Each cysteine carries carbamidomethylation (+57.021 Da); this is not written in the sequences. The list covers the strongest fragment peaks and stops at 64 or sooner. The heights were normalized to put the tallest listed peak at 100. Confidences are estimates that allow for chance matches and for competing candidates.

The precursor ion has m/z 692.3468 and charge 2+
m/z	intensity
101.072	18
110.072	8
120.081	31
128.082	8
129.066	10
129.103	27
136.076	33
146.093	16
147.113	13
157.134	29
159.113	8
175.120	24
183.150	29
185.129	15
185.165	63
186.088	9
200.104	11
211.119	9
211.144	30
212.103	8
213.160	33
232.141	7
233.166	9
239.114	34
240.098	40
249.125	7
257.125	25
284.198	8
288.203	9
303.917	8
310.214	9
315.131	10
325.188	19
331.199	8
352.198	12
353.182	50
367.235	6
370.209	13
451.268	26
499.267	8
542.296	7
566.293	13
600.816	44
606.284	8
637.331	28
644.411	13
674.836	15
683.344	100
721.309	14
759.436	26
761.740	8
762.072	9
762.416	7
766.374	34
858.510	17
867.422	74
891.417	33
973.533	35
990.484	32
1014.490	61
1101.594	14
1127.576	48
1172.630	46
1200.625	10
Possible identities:
- QQLFTEADYLR (prob. 0.99)
Mods: none
Elemental formula: C62H94N16O20
Precursor error: -2.9 ppm
Share of listed intensity explained: 48%
Backbone bonds with an ion: 9 of 10
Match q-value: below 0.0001
Observed mass: 1382.679 Da
Order taken from the database: none
Peak labels: 101.072 a1; 120.081 imm. F; 136.076 imm. Y; 175.120 y1; 239.114 b2-H2O; 240.098 b2-NH3; 249.125 int(FT); 257.125 b2; 288.203 y2; 352.198 b3-H2O; 353.182 b3-NH3; 370.209 b3; 451.268 y3; 499.267 b4-H2O; 566.293 y4; 637.331 y5; 683.344 precursor-H2O++; 766.374 y6; 867.422 y7; 1014.490 y8; 1127.576 y9
Likely interfering peptide: VIAQDVDTAALLR/2 at m/z 692.89, with 213.160 b2; 284.198 b3; 644.411 y6; 759.436 y7; 858.510 y8; 973.533 y9; 1101.594 y10; 1172.630 y11

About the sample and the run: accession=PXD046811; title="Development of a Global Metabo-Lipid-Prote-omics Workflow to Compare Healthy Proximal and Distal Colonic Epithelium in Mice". In terms of species, the sample is from Mus musculus. Experimental condition: genotype: wild type; health: healthy. Protein digestion was performed with trypsin. The instrument in this experiment was Q Exactive HF-X; ions were fragmented by HCD.